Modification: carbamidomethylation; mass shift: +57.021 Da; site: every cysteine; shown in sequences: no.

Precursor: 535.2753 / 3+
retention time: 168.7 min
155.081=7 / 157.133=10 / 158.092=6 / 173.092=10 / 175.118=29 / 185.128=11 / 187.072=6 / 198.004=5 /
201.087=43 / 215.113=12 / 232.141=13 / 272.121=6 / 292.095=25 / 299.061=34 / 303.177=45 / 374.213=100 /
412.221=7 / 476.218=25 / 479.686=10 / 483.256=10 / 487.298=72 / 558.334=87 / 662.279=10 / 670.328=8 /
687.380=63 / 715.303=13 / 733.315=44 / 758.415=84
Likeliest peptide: SGM(ox)LAADAIAEALAAGR - 0.99
Modifications: oxidation on M3
Calculated mass: 1602.8036 Da
Mass error: +0.3 ppm
Bond coverage: 12 of 16
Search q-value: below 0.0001
From protein: Electron transfer flavoprotein-ubiquinone oxidoreductase (PA2953, Q9HZP5)
Position in protein: 346-362
Organism: Pseudomonas aeruginosa
Fragment annotation:
157.133,LA-CO internal
158.092,y1-NH3
173.092,AE-CO internal
175.118,y1
185.128,LA internal
187.072,AD internal
201.087,AE internal
215.113,y2-NH3
232.141,y2
272.121,AEA internal
292.095,b3
303.177,y3
374.213,y4
412.221,b5-CH4SO
476.218,b5
483.256,b6-CH4SO
487.298,y5
558.334,y6
662.279,b7
687.380,y7
715.303,b8-H2O
733.315,b8
758.415,y8

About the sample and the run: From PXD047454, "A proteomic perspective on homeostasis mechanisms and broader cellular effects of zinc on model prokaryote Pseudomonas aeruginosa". The sample was prepared from Pseudomonas aeruginosa PAO1. Sample conditions: material: cells; medium: M9 minimal medium; time: 16 h (mid-log phase). Peptides were produced with trypsin as the protease. Instrument used: Q Exactive.